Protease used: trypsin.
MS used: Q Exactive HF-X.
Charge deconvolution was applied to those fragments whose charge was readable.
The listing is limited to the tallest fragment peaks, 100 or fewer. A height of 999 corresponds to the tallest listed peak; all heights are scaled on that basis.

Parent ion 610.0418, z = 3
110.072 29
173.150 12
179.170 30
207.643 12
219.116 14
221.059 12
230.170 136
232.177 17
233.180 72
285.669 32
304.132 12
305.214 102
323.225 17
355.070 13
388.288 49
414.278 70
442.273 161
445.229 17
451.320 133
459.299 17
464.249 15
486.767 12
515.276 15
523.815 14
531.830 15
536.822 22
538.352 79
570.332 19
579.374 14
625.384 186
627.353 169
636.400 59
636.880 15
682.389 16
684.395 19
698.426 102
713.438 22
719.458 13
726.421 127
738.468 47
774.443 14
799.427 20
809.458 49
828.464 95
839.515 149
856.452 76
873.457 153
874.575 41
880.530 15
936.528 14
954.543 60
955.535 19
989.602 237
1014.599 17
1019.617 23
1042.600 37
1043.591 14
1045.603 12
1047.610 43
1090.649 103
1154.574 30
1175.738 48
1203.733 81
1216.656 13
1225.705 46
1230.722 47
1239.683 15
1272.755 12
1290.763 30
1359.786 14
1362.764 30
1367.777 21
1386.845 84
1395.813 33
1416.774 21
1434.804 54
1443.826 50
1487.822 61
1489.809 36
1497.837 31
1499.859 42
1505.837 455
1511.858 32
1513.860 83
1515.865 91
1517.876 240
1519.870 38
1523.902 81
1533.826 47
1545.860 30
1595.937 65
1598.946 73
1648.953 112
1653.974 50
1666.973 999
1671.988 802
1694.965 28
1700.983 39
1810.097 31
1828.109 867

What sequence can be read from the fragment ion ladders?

For precursor m/z 610.0418 and charge 3+: neutral mass 1827.104 Da.

For the y series, read from the C-terminus and start from water plus a proton (19.018):
y1 451.320: +432.302 = K(+304.21)
y2 538.352: +87.032 = S
y3 625.384: +87.032 = S
y4 738.468: +113.084 = L/I
y5 839.515: +101.047 = T
y6 954.543: +115.028 = D
y7 1386.845: +432.302 = K(+304.21)
From the end of the y ladder to the whole peptide (MH+): 441.27 = H with the terminal +304.21

b series, reading in from the N-terminus, initial value a proton (1.007):
b1 442.273: +441.266 = H with the terminal +304.21
b2 874.575: +432.302 = K(+304.21)
b3 989.602: +115.027 = D
b4 1090.649: +101.047 = T
b5 1203.733: +113.084 = L/I
b6 1290.763: +87.030 = S
End of the b ladder to MH+ - H2O: 519.34 = maybe K(+304.21) + S; order not shown

matched_peptide = (+304.21)-HK(+304.21)DTISSK(+304.21); calculated_mass = 1827.104 Da. The masses do not tell L from I, so that choice is not read from the ladders.

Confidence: 99%
Fragment annotation: 451.32 is y1, 538.35 is y2, 625.38 is y3, 738.47 is y4, 839.52 is y5, 954.54 is y6, 1386.85 is y7, 442.27 is b1, 874.58 is b2, 989.60 is b3, 1090.65 is b4, 1203.73 is b5, 1290.76 is b6, 936.53 is y6-H2O, 536.82 is b4-H2O 2+, 1272.76 is b6-H2O, 636.88 is b6-H2O 2+, 1359.79 is b7-H2O, 414.28 is a1, 1175.74 is a5, 1828.11 is prec, 110.07 is H immonium, 305.21 is intact tag